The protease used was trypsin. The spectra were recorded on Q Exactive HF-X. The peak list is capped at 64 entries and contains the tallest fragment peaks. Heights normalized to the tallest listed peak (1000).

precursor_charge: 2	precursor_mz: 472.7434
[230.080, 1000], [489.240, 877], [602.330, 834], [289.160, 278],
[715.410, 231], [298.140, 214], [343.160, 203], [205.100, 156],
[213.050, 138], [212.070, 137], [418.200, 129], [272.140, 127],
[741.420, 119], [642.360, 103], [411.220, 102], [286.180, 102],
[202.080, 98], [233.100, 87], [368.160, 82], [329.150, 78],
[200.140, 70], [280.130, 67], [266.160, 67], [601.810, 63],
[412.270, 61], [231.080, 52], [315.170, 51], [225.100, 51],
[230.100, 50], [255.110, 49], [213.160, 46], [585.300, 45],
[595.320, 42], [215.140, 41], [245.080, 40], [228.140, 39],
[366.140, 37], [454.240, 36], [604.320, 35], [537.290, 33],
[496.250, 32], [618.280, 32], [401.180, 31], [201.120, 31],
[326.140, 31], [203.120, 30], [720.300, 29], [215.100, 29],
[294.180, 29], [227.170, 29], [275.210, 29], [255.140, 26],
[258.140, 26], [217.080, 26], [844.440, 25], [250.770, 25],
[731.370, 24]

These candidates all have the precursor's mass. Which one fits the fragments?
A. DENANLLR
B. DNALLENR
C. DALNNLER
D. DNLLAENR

Choice D, DNLLAENR.

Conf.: 99%
Peak assignments:
y_2: 289.160
y_3: 418.200
y_4: 489.240
y_5: 602.330
y_6: 715.410
b_2: 230.080
b_3: 343.160
y_2-17: 272.140
y_3-17: 401.180
y_5-17: 585.300
b_2-18: 212.070
b_2-17: 213.050
b_3-17: 326.140
a_2: 202.080
a_3: 315.170